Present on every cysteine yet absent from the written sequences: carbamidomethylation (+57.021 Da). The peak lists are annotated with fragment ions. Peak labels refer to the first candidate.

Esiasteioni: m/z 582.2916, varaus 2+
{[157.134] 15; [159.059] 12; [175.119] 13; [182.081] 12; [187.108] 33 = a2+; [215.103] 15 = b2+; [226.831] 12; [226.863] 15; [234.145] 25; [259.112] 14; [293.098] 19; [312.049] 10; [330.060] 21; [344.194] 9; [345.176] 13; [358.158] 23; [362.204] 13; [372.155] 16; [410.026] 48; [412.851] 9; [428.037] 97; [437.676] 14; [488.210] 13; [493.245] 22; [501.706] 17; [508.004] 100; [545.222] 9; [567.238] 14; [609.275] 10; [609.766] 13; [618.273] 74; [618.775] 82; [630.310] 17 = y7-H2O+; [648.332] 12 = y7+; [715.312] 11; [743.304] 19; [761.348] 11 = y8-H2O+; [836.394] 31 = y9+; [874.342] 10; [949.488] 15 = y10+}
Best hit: DVLGMAQTGSGK
Probability correct: 0.90
Formula: C47H82N14O18S; Calculated monoisotopic mass: 1162.5652 Da; Organism: Escherichia coli

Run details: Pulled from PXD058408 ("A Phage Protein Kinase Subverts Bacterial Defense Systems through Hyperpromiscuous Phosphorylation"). The sample comes from Escherichia coli. The sample: material: cells. The protein sample was treated with trypsin for digestion. Frag. method: HCD.